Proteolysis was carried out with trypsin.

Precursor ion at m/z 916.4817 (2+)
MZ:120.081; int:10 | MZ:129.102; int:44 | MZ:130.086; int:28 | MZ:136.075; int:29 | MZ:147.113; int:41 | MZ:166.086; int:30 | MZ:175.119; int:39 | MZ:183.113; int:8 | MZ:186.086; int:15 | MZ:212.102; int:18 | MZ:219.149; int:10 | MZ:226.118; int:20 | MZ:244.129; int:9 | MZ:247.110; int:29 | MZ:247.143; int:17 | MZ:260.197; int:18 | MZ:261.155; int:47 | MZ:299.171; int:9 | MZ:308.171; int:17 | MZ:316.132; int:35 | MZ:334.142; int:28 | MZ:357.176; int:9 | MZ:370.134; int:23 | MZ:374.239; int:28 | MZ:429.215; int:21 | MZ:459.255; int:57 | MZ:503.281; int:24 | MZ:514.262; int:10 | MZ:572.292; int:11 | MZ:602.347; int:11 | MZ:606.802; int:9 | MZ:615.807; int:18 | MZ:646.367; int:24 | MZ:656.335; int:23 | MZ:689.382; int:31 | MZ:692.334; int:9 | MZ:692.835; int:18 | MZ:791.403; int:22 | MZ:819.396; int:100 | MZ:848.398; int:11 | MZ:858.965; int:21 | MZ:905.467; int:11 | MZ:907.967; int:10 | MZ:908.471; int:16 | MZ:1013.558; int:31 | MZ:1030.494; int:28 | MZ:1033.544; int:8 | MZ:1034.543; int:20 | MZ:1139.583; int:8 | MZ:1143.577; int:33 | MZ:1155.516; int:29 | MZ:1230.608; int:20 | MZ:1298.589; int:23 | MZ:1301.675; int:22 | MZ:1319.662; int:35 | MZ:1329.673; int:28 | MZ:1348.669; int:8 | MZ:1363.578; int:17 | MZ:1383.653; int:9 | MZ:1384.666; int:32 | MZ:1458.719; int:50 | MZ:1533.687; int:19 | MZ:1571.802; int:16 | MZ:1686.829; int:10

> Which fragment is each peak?
129.102 -> y1-H2O, 130.086 -> y1-NH3, 136.075 -> imm(Y), 147.113 -> y1, 212.102 -> int. PN, 244.129 -> y2-NH3, 261.155 -> y2, 357.176 -> int. ELN, 374.239 -> y3, 503.281 -> y4, 514.262 -> b4, 572.292 -> b10^2, 602.347 -> y5, 606.802 -> b11-H2O^2, 615.807 -> b11^2, 656.335 -> b6, 689.382 -> y6, 791.403 -> a7, 819.396 -> b7, 858.965 -> y15^2, 907.967 -> precursor-NH3^2, 908.471 -> precursor-NH3^2 13C, 1013.558 -> y9, 1030.494 -> b9, 1143.577 -> b10, 1230.608 -> b11, 1301.675 -> y12-NH3, 1329.673 -> b12, 1458.719 -> b13, 1571.802 -> b14

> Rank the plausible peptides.
DRIEAAYPNISVELNK, 99%

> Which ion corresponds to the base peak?
The peak at m/z 819.396 belongs to b7, i.e. the first 7 residues (DRIEAAY), charge 1+.

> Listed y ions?
y1, y2, y3, y4, y5, y6, y9 and y15.

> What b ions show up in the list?
b4, b6, b7, b9, b10, b11, b12, b13 and b14.